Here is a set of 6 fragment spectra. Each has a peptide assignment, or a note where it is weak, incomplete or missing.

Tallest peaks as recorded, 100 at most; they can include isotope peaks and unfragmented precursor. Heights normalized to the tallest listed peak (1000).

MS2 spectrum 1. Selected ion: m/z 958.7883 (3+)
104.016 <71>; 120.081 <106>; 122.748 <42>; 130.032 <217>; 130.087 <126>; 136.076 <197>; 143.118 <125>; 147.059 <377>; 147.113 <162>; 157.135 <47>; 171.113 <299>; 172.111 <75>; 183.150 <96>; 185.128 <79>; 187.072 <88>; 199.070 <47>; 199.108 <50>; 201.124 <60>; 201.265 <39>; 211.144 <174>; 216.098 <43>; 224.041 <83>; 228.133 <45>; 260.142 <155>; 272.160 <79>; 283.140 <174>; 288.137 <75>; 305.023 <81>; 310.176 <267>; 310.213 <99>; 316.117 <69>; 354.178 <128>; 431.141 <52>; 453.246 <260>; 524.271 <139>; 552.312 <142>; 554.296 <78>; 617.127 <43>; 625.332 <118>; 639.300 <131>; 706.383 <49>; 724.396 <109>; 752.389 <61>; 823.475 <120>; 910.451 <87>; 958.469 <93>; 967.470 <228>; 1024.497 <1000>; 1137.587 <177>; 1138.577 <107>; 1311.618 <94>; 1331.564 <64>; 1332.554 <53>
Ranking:
- AVTPGQAVVFYDGEEC[+71.0371]LGGGTIDDVYK (prob. 90%)
Protein: tRNA-specific 2-thiouridylase MnmA (mnmA, O35020) | Residues: 337-363
Peak assignments: 120.08 immonium F, 130.09 y1-17, 136.08 immonium Y, 143.12 a2, 147.11 y1, 171.11 b2, 187.07 internal GE, 199.11 internal TP, 201.12 internal VT, 216.10 internal GGT, 228.13 internal LGG, 260.14 internal C[+71.0371]L-28, 272.16 b3, 283.14 internal PGQ, 288.14 internal C[+71.0371]L, 310.18 y2, 354.18 internal PGQA, 431.14 internal DGEE, 453.25 internal PGQAV, 524.27 y4, 552.31 internal PGQAVV, 554.30 b6, 625.33 b7, 639.30 y5, 706.38 b8-18, 724.40 b8, 752.39 y6, 823.48 b9, 910.45 y8, 967.47 y9, 1024.50 y10, 1137.59 y11, 1311.62 y12

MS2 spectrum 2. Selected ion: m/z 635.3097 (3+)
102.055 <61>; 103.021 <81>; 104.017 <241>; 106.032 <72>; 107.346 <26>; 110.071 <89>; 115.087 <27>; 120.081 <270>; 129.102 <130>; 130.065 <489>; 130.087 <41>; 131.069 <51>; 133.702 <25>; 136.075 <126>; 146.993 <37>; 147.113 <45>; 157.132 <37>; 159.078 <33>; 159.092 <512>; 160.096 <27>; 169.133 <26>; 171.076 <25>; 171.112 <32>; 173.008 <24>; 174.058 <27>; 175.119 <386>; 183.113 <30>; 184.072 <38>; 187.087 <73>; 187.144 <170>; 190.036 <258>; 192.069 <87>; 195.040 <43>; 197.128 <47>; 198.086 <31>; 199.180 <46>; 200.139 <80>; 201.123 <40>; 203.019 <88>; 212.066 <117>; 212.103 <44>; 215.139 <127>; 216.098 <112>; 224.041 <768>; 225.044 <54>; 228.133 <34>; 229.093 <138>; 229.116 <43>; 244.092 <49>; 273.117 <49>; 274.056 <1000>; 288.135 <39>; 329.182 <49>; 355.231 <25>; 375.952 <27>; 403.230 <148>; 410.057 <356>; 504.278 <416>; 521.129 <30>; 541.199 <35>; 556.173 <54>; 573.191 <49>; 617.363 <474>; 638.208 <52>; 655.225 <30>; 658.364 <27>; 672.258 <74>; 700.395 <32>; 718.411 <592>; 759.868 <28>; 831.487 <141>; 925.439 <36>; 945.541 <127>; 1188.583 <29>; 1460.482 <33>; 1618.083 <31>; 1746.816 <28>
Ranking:
- NNNDDVWTNLTLTLDR (prob. 99%)
Elemental formula: C80H126N24O30 | Theoretical neutral mass: 1902.9072 Da | Precursor error: +0.1 ppm | Intensity explained: 35% | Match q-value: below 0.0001 | Protein: Immunity protein YezG (yezG, C0H3X4) | Residues: 85-100 | Order not shown by the fragments: N3-D5, W7-T8, L14-D15
Peak assignments: 159.09 immonium W, 160.10 immonium W isotope, 175.12 y1, 212.07 b2-17, 229.09 b2, 273.12 y2-17, 329.18 internal TNL, 403.23 y3, 504.28 y4, 573.19 b5, 617.36 y5, 672.26 b6, 700.40 y6-18, 718.41 y6, 831.49 y7, 945.54 y8

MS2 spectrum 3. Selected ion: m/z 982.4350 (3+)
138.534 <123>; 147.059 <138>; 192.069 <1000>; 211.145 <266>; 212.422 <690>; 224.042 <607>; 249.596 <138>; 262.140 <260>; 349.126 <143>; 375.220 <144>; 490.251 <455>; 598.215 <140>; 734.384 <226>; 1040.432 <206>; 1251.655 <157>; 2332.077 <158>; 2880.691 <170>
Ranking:
- C[+71.0371]GGVQHTGDNLTGDGAGDDEQIMIDLDK (prob. 60%)
Peak assignments: 147.06 a1, 262.14 y2, 375.22 y3, 490.25 y4, 734.38 y6, 1040.43 b10

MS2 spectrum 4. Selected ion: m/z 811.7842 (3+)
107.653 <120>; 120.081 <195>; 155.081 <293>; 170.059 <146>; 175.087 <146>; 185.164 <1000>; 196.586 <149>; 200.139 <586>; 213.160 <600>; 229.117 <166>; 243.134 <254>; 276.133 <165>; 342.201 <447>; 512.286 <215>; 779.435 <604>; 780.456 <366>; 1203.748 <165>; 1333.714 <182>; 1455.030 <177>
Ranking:
- VIELFQPSSVLVENVPGIIHDK (prob. 60%)
Peak assignments: 120.08 immonium F, 155.08 internal PG, 185.16 a2, 213.16 b2, 229.12 internal VE, 243.13 internal IE, 276.13 internal FQ, 342.20 b3, 512.29 y4, 779.44 y7

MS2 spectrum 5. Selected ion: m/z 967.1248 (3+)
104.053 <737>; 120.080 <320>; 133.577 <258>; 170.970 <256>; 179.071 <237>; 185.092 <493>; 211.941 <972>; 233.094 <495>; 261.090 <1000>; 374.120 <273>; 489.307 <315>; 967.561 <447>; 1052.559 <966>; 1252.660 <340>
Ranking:
- EMMFTSNQAHDQNITVFSESLTGAIK (prob. 60%)
Peak assignments: 104.05 immonium M, 120.08 immonium F, 233.09 a2, 261.09 b2, 374.12 b3-18, 489.31 y5, 1052.56 y10, 1252.66 y12

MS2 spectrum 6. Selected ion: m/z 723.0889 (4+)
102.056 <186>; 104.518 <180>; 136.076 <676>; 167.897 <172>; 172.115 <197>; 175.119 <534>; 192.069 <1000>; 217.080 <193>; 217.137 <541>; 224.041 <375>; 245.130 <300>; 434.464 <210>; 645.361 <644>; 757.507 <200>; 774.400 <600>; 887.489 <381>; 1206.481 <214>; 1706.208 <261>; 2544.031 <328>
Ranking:
- MLFDTHAHLNAEQYDTDLEEVIER (prob. 60%)
Peak assignments: 102.06 immonium E, 136.08 immonium Y, 175.12 y1, 217.08 internal DT, 217.14 a2, 245.13 b2, 645.36 y5, 774.40 y6, 887.49 y7

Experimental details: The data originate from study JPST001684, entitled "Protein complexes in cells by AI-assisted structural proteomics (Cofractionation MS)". The specimen is from Bacillus subtilis subsp. subtilis str. 168. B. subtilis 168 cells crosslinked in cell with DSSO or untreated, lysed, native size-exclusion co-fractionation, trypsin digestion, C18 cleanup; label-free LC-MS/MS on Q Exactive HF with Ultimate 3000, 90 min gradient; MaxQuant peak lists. Proteins were digested with trypsin.